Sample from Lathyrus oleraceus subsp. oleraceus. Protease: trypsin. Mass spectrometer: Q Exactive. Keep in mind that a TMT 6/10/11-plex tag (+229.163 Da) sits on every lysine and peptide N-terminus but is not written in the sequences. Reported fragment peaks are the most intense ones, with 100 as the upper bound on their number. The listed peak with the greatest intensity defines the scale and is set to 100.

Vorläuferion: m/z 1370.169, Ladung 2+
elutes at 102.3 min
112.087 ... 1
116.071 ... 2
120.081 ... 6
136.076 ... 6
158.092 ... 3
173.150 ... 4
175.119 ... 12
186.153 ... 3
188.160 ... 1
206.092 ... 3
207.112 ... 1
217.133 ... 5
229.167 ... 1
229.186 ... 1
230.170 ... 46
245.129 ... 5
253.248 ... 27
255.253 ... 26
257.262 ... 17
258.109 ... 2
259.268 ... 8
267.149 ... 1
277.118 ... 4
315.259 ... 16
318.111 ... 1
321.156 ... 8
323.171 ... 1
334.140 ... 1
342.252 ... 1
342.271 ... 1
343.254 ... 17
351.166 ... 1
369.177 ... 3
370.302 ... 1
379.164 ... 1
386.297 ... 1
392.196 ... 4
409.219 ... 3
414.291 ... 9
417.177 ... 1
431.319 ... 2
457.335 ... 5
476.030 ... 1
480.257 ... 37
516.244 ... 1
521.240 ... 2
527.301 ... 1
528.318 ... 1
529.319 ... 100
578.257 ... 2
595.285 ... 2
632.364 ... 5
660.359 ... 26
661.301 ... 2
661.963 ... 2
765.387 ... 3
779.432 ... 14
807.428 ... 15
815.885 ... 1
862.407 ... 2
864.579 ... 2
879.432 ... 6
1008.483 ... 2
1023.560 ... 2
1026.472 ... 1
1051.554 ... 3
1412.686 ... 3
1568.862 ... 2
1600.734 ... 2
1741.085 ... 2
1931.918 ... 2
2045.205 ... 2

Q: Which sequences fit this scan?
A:
1. IADMFPFFEGTVFENGIDAAYR (confidence 0.99)

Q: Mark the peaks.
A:
112.087  immonium R-NH3
120.081  immonium F
136.076  immonium Y
158.092  y1-NH3
175.119  y1
217.133  FP-CO internal
230.170  intact tag
245.129  FP internal
258.109  DAA internal
277.118  FE internal
315.259  a1
318.111  ADM internal
321.156  y2-NH3
334.140  FEG internal
343.254  b1
386.297  a2
392.196  y3-NH3
409.219  y3
414.291  b2
480.257  y4
521.240  PFFE internal
529.319  b3
578.257  y5-NH3
595.285  y5
632.364  a4
660.359  b4
765.387  y7
779.432  a5
807.428  b5
862.407  y8-NH3
879.432  y8
1008.483  y9
1023.560  a7
1051.554  b7
1412.686  y13

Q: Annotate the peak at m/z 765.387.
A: m/z 765.387 = y7; the last 7 residues (GIDAAYR), charge 1+.

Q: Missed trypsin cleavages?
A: Missed cleavages: none.

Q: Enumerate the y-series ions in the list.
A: y1, y3, y4, y5, y7, y8, y9 and y13.

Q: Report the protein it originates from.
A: Albumin-2 (P08688, Pisum sativum), residues 105 to 126; the same sequence is also encoded elsewhere (other genes: 1).